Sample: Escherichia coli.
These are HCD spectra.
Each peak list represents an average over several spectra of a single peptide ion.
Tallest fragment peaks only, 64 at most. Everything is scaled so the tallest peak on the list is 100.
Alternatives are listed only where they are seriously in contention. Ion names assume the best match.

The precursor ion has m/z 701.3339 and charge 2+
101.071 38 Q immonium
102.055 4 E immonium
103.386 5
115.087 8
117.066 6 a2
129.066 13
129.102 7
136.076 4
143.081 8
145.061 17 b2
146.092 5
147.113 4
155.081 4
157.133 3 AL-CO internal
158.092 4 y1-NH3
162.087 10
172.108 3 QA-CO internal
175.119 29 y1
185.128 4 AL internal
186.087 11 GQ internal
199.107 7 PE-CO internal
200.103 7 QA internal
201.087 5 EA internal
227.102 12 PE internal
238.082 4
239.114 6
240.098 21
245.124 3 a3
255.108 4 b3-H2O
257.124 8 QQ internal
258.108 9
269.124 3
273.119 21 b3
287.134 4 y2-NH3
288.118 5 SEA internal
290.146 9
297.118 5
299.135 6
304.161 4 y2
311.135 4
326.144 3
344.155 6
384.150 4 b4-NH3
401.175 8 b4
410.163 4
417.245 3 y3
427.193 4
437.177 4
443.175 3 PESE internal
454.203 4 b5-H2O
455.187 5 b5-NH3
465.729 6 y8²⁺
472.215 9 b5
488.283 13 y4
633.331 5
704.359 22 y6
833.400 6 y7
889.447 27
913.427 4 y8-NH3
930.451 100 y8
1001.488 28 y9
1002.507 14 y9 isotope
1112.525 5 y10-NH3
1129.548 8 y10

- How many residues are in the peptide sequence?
  Peptide length = 13 residues.

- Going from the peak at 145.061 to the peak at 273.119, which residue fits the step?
  The gap equals 128.058 and corresponds to glutamine (Q), which has a residue mass of 128.059.

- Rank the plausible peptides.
  SGQQAPESEALER (99%)

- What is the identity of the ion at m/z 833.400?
  At m/z 833.400 the ion is y7, which denotes the last 7 residues (ESEALER), charge 1+.